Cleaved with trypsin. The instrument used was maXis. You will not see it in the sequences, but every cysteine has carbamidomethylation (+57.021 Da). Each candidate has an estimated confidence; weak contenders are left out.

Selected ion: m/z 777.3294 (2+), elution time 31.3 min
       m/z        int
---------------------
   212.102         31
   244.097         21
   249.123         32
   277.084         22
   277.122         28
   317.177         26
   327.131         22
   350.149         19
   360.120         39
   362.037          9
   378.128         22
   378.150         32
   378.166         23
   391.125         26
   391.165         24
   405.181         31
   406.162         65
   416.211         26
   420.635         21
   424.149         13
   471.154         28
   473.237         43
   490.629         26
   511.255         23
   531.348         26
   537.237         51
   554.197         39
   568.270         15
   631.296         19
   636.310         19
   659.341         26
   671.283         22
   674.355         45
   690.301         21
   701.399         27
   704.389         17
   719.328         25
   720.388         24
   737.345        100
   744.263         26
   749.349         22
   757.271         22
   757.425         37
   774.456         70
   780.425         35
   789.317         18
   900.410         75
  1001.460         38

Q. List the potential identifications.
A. FEEM[Oxidation]TYTVDQM[Oxidation]K (confidence 99%)

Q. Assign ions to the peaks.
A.
249.123  a2
277.122  b2
378.166  a3
405.181  y3-NH3
406.162  b3
473.237  y4-CH4SO
537.237  y4
636.310  y5
719.328  y6-H2O
737.345  y6
900.410  y7
1001.460  y8

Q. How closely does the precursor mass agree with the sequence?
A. m/z calculated: 777.3286. Resulting error: +1.1 ppm.

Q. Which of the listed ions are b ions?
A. b2 and b3.